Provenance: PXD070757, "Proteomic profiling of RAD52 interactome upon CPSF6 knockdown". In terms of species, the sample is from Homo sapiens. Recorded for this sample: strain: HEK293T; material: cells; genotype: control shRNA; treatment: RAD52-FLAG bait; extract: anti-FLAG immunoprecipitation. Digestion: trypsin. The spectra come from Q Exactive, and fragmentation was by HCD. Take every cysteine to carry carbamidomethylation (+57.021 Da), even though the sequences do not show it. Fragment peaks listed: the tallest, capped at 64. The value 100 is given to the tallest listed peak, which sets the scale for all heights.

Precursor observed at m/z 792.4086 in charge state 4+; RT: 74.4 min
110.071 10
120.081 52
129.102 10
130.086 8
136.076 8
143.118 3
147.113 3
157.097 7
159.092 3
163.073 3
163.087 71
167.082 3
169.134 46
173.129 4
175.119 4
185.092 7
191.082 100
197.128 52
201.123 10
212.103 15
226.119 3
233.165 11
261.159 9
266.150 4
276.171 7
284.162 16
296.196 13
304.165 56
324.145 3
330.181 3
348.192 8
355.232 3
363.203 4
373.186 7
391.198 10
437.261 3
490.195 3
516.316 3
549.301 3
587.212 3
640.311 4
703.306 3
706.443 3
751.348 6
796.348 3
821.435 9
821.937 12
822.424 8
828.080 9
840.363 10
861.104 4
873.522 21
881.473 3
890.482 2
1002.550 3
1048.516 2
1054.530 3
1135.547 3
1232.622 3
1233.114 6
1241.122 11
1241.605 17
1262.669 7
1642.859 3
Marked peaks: 147.113: y1 +K, 516.316: y4 +QQL, 873.522: y7 +PFL, 437.261: y7²⁺, 1002.550: y8 +E, 821.435: y13²⁺, 1241.122: y20²⁺, 191.082: b1 +(+43.01)-F, 304.165: b2 +L, 391.198: b3 +S, 129.102: y1-H2O, 130.086: y1-NH3, 881.473: y14-NH3²⁺, 1232.622: y20-NH3²⁺, 373.186: b3-H2O, 163.087: a1, 276.171: a2, 363.203: a3, 157.097: internal-SP-CO, 167.082: internal-SP-H2O, 169.134: internal-PV-CO, 173.129: internal-LS-CO, 185.092: internal-SP, 197.128: internal-PV, 201.123: internal-LS, 212.103: internal-PN, 233.165: internal-FL-CO, 261.159: internal-FL, 266.150: internal-SPV-H2O, 284.162: internal-SPV, 296.196: internal-PVV, 490.195: internal-PNYD, 703.306: internal-PNYDNV, 110.071: Imm-H, 120.081: Imm-F, 136.076: Imm-Y, 821.937: y13²⁺+i, 1233.114: y20-NH3²⁺+i
Match: (+43.01)-FLSPVVPNYDNVHPNYHKEPFLQQLK (confidence 35%); or something else (confidence 65%)